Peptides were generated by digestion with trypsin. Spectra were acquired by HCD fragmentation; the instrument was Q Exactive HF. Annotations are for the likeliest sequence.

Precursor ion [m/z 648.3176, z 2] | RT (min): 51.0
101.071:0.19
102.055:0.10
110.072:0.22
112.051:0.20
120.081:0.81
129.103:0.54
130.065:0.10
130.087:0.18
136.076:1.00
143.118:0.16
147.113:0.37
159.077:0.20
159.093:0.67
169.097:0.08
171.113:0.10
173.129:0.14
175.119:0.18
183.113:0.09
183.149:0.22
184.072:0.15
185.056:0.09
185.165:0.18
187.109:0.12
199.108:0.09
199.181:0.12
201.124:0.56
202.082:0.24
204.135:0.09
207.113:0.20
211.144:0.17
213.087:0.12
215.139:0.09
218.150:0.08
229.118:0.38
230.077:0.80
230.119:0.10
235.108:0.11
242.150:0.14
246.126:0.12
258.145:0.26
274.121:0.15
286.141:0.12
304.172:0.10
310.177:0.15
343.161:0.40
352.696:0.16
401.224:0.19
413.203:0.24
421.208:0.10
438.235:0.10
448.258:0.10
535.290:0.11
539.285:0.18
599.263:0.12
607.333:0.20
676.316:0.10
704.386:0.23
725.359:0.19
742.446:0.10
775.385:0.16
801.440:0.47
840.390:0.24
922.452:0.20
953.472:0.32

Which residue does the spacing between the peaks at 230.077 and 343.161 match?
The distance between the peaks is 113.084, which fits the residue mass of leucine or isoleucine (L/I), 113.084.

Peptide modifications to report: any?
None.

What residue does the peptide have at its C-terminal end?
K, that is, lysine.

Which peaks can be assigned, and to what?
y1 (147.113) | y2 (310.177) | y3 (438.235) | y4 (539.285) | y5 (725.359) | y6 (840.390) | y7 (953.472) | b2 (230.077) | b3 (343.161) | y1-H2O (129.103) | y1-NH3 (130.087) | y3-NH3 (421.208) | a2 (202.082) | immonium Q (101.071) | immonium Y (136.076) | immonium W (159.093)

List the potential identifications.
NDILDWTQYK
Estimated probability: 99%